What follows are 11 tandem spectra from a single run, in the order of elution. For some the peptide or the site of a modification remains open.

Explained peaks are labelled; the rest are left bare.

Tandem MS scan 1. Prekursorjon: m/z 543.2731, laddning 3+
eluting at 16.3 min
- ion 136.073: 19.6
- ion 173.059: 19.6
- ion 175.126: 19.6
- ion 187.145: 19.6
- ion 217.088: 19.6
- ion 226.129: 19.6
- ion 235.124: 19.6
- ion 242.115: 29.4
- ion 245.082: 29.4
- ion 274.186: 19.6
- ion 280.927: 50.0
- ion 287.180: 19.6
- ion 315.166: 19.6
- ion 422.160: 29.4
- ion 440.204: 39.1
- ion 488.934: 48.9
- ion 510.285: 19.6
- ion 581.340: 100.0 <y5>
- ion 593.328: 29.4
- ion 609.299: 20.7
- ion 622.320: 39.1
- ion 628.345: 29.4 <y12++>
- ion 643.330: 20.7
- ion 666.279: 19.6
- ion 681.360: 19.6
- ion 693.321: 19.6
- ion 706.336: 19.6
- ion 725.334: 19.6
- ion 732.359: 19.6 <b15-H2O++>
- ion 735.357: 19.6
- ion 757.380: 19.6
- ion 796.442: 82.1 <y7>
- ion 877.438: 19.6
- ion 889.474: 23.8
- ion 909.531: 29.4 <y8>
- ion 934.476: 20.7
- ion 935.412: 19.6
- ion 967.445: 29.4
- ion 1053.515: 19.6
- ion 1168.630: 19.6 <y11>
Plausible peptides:
  AGDESGTTLSQPHLSK	more likely than not

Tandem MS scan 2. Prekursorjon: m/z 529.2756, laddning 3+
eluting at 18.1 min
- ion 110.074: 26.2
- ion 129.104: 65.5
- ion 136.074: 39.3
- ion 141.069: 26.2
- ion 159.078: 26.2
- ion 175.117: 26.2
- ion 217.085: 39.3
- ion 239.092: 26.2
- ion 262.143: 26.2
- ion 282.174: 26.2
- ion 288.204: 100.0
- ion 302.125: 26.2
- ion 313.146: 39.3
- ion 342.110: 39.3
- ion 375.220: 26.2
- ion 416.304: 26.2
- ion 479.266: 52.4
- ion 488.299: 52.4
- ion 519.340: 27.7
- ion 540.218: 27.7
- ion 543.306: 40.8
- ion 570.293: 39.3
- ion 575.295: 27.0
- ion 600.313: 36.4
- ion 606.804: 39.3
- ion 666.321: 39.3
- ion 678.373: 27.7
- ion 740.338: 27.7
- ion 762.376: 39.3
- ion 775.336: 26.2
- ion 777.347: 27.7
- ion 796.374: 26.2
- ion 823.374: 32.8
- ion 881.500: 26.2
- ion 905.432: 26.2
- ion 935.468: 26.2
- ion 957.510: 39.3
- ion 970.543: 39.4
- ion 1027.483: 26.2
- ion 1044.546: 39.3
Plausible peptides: no confident match

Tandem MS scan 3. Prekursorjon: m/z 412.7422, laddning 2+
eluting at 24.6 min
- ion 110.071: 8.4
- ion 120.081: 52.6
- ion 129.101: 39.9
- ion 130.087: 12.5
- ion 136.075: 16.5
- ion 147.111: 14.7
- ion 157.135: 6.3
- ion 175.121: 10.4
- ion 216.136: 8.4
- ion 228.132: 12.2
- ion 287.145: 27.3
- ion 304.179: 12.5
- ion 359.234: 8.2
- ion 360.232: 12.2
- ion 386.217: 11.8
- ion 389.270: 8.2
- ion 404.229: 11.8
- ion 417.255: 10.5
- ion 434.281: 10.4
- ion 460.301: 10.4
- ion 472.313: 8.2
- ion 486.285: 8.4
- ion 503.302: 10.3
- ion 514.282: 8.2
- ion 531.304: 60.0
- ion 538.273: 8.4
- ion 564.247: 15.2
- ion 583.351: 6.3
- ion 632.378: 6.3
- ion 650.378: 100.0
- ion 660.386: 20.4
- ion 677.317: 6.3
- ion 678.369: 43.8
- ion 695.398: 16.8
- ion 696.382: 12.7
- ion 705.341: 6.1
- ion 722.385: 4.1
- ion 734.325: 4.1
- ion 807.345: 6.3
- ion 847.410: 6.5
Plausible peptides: no peptide assigned

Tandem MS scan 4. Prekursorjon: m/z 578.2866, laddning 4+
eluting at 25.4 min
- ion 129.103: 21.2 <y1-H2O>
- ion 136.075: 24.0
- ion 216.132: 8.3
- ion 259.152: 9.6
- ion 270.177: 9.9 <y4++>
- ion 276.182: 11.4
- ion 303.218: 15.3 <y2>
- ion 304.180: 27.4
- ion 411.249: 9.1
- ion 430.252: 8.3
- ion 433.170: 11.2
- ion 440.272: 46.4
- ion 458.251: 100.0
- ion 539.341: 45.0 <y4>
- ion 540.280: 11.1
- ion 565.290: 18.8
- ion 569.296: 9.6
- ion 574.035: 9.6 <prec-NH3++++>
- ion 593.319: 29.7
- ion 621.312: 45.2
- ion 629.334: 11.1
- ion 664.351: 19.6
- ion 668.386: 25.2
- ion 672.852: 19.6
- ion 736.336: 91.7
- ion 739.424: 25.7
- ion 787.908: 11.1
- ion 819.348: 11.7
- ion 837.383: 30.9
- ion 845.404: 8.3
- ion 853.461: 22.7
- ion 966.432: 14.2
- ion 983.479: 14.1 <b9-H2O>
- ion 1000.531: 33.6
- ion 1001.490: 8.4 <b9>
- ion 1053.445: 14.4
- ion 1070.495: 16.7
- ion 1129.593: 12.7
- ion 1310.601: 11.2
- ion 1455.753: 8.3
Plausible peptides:
  MSAPVC[Carbamidomethyl]LIENDENGQLHVRK	less likely

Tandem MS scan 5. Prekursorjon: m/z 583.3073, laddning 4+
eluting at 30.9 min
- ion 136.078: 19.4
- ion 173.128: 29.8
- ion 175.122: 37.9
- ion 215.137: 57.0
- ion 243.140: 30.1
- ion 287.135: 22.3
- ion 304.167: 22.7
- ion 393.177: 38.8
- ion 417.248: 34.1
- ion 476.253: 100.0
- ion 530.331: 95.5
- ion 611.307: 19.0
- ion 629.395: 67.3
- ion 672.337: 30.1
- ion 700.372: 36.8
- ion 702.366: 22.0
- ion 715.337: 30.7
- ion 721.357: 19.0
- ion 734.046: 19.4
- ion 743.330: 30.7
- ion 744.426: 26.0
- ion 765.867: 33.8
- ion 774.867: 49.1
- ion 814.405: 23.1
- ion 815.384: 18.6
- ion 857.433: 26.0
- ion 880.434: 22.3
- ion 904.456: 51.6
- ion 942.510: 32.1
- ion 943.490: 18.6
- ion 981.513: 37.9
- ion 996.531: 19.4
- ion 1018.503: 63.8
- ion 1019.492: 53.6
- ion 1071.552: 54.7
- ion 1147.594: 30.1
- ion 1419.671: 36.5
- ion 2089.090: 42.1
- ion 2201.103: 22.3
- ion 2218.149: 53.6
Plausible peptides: no reliable match

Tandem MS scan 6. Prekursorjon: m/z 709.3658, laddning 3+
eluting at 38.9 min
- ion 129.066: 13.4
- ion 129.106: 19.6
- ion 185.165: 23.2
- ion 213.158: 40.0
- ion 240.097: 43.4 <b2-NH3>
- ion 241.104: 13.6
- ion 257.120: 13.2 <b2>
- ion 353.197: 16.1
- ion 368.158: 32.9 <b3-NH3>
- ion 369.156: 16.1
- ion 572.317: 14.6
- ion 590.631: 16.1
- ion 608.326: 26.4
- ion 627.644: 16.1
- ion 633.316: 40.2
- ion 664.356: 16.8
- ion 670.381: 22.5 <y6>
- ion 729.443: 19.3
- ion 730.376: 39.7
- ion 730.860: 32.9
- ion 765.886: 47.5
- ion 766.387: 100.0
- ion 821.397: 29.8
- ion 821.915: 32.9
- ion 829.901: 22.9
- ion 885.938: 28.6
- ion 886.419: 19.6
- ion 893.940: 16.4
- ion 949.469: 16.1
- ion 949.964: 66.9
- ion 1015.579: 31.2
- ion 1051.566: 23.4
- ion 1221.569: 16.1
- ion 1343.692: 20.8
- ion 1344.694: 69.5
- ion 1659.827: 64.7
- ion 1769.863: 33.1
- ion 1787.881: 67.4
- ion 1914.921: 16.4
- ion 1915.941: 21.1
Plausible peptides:
  QQQQTQITELEESVSHLK	about even

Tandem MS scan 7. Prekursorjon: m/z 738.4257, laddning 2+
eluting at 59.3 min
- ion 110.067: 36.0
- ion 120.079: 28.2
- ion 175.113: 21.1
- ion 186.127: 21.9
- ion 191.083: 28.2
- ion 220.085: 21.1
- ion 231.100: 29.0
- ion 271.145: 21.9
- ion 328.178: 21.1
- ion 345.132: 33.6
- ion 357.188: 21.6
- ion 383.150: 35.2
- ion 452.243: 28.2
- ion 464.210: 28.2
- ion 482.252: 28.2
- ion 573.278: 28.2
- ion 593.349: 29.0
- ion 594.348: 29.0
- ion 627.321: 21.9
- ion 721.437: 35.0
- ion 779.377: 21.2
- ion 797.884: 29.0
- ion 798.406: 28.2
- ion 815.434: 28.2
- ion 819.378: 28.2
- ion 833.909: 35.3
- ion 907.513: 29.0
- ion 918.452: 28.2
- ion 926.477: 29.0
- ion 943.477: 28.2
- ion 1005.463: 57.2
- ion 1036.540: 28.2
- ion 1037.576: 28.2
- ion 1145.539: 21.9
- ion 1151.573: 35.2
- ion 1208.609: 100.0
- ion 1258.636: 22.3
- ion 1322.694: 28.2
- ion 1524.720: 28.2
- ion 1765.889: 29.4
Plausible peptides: none found

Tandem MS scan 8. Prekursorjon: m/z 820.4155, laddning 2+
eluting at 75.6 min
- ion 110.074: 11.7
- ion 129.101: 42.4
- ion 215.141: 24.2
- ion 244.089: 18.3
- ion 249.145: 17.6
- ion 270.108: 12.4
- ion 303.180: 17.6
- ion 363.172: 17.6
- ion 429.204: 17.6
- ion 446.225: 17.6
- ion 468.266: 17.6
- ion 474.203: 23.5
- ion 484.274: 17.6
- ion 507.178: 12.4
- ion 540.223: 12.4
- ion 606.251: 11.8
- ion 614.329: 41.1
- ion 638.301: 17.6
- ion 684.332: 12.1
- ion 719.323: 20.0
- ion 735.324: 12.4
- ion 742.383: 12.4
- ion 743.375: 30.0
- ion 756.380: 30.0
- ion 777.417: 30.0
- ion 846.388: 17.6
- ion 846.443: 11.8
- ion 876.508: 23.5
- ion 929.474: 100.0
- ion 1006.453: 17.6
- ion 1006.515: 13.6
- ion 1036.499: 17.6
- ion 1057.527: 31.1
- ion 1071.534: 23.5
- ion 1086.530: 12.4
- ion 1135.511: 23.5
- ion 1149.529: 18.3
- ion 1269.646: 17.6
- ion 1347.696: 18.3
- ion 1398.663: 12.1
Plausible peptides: no confident match

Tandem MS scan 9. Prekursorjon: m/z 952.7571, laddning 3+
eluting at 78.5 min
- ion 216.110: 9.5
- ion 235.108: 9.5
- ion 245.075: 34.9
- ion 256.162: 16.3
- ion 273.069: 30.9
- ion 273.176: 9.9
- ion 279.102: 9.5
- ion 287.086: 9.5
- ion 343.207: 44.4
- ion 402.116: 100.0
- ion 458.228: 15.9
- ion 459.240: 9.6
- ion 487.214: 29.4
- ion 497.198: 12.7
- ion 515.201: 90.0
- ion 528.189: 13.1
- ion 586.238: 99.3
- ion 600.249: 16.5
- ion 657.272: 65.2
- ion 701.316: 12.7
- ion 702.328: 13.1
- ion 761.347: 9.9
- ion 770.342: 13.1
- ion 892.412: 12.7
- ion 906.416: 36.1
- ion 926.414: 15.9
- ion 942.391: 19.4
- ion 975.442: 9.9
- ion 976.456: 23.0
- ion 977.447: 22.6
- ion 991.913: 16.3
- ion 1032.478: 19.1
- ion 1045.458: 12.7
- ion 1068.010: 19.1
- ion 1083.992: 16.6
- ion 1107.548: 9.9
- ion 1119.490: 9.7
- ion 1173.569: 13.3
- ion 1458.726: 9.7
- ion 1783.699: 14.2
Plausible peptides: unknown

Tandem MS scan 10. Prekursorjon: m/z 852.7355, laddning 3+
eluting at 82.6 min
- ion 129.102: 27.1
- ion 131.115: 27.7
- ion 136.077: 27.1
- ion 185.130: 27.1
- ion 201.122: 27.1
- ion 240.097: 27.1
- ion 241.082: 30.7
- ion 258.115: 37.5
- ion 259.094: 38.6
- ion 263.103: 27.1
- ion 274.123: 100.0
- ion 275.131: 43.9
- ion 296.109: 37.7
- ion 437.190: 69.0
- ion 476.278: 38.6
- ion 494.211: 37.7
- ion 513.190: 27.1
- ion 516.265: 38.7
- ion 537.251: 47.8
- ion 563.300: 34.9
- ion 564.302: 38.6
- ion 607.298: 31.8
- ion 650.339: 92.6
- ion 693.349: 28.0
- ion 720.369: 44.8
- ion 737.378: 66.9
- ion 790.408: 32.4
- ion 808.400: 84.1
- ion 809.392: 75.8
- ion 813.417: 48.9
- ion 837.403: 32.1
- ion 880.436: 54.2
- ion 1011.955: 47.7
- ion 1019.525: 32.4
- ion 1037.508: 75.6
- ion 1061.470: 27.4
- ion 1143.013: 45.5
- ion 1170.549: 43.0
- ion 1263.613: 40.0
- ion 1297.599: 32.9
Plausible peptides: not identified

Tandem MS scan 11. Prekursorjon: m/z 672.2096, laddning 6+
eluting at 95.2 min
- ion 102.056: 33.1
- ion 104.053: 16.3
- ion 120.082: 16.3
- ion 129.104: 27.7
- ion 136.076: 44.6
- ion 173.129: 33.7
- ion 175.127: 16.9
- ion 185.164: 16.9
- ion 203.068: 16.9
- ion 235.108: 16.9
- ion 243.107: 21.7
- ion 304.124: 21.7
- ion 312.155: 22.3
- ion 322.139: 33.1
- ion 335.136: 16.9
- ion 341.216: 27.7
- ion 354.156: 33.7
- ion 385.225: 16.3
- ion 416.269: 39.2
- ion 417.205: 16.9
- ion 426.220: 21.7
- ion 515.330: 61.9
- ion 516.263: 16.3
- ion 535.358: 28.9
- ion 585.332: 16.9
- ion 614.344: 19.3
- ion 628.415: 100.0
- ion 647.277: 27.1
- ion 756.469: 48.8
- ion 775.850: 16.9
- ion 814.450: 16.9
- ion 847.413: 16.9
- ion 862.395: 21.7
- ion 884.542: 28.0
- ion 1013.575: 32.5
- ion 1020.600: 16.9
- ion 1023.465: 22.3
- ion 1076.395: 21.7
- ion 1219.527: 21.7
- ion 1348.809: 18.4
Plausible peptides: no reliable match

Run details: Sample from Cyprinus carpio. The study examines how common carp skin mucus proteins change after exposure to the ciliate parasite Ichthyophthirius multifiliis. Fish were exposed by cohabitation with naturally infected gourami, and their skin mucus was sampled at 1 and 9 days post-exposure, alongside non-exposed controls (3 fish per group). Enzymatic digestion was performed using trypsin. For these measurements the instrument was TripleTOF 5600.